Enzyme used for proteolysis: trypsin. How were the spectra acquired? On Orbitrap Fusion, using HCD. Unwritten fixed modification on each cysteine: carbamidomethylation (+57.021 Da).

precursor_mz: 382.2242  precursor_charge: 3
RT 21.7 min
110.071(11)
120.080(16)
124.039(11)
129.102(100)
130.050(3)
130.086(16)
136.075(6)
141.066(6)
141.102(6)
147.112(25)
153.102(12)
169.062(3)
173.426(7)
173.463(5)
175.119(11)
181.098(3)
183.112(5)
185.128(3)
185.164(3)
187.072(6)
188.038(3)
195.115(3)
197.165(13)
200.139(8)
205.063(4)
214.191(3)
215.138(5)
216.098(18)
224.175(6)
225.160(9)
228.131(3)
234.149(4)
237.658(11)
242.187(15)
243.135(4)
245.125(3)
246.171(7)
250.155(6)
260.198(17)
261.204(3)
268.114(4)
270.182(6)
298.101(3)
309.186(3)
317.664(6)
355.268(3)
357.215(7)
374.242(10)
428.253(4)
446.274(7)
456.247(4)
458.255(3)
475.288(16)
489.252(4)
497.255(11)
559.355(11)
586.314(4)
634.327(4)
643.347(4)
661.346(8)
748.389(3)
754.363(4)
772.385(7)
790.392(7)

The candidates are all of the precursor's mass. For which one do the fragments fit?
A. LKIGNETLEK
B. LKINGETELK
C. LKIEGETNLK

Candidate C.

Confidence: 0.99
Assigned peaks:
- y1-H2O, 129.102
- y1-NH3, 130.086
- y1, 147.112
- a2, 214.191
- b2-H2O, 224.175
- b2-NH3, 225.160
- b4-NH3++, 234.149
- b2, 242.187
- y2, 260.198
- b3, 355.268
- y3-NH3, 357.215
- y3, 374.242
- int. KIEG, 428.253
- y4-NH3, 458.255
- y4, 475.288
- y5-H2O, 586.314
- y6-H2O, 643.347
- y6, 661.346
- y7-H2O, 772.385
- y7, 790.392